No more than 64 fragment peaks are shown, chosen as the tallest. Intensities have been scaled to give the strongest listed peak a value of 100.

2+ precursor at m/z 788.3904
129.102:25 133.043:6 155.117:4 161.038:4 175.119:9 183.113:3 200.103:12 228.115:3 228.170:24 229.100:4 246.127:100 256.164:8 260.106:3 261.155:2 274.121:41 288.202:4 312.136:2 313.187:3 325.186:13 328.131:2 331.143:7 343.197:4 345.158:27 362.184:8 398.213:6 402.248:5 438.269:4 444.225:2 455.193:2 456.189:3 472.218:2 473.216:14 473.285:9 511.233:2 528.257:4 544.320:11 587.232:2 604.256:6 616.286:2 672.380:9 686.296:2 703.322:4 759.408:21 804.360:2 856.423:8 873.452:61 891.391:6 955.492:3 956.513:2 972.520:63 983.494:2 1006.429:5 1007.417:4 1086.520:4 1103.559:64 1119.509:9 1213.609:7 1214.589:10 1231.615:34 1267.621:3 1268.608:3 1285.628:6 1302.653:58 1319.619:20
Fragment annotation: y1+ 175.119, y2+ 288.202, y3+ 402.248, y4+ 473.285, y5+ 544.320, y6+ 672.380, y7+ 759.408, y8+ 873.452, y9+ 972.520, y10+ 1103.559, y11+ 1231.615, y12+ 1302.653, b2+ 274.121, b3+ 345.158, b4+ 473.216, b5+ 604.256, b6+ 703.322, y8-NH3+ 856.423, y9-NH3+ 955.492, y11-H2O+ 1213.609, y11-NH3+ 1214.589, y12-NH3+ 1285.628, b4-NH3+ 456.189, b5-NH3+ 587.232, b6-NH3+ 686.296, a1+ 133.043, a2+ 246.127, AQ internal 200.103, QM internal 260.106, IAQ internal 313.187, AQM internal 331.143, IAQM internal 444.225
Peptide matches:
* C[+57.0215]IAQMVNSQAANIR - 99%
Molecular formula: C63H110N22O21S2; Explained intensity: 77%; Bonds covered: 12 of 13; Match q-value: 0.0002

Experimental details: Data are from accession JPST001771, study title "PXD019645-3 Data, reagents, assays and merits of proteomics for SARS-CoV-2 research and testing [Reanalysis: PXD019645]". The sample: material: cells. The protein sample was treated with trypsin for digestion. MS instrument: Orbitrap Fusion Lumos.